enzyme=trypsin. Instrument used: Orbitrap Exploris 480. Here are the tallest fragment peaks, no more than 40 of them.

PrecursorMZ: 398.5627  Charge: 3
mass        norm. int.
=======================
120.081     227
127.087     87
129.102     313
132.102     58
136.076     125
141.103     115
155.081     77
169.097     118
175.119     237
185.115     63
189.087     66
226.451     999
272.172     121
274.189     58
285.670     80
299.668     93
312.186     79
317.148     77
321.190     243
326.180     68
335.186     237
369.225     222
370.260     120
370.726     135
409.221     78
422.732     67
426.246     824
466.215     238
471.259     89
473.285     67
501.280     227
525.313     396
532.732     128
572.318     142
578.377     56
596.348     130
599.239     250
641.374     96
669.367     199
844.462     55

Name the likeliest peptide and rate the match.
RKSEPAVGPPR, 99%

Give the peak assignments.
y1 at 175.12 | y2 at 272.17 | y3 at 369.23 | y3^2 at 185.12 | y4 at 426.25 | y5 at 525.31 | y6 at 596.35 | b4 at 501.28 | b5^2 at 299.67 | b6 at 669.37 | b6^2 at 335.19 | y4-17 at 409.22 | b6-18^2 at 326.18 | a4 at 473.29 | a6 at 641.37 | internal GP-28 at 127.09 | internal PA-28 at 141.10 | internal GP at 155.08 | internal PA at 169.10